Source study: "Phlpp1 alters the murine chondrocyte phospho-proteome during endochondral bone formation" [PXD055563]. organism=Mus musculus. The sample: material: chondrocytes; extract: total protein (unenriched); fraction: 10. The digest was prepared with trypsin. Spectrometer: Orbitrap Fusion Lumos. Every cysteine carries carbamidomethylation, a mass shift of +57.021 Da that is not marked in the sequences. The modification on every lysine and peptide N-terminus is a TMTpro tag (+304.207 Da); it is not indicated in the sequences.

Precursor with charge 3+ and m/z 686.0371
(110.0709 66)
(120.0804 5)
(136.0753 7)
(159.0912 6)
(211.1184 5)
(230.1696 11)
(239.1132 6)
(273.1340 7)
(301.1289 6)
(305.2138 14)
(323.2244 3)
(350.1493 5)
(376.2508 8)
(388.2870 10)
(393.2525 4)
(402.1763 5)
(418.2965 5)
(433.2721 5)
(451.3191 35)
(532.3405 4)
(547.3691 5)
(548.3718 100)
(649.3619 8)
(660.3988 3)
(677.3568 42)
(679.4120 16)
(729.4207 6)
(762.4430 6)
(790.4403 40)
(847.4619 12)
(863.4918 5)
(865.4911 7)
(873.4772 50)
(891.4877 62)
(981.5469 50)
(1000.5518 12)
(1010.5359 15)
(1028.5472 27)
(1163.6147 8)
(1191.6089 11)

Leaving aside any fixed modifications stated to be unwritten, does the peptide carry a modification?
Negative.

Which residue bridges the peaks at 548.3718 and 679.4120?
Gap of 131.0402 observed, consistent with residue mass 131.0405 for methionine (M).

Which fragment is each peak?
548.3718 (y_2) | 110.0709 (H immonium) | 891.4877 (b_5) | 873.4772 (b_5-H2O) | 677.3568 (b_3) | 790.4403 (b_4) | 451.3191 (y_1) | 1028.5472 (b_6) | 679.4120 (y_3) | 1010.5359 (b_6-H2O) | 305.2138 (tag ion) | 1000.5518 (a_6) | 1191.6089 (b_7) | 1163.6147 (a_7) | 376.2508 (b_1) | 649.3619 (a_3) | 273.1340 (internal HY-CO) | 865.4911 (y_4) | 136.0753 (Y immonium) | 159.0912 (W immonium) | 239.1132 (internal TH) | 301.1289 (internal HY) | 762.4430 (a_4) | 863.4918 (a_5) | 350.1493 (internal YW) | 211.1184 (internal TH-CO) | 402.1763 (internal THY)

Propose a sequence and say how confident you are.
ADWLTHYWMPK [0.99]

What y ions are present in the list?
y1, y2, y3 and y4.

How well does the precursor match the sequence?
From the calculated m/z, 686.0372, an error of -0.1 ppm follows.

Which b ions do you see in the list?
b1, b3, b4, b5, b6 and b7.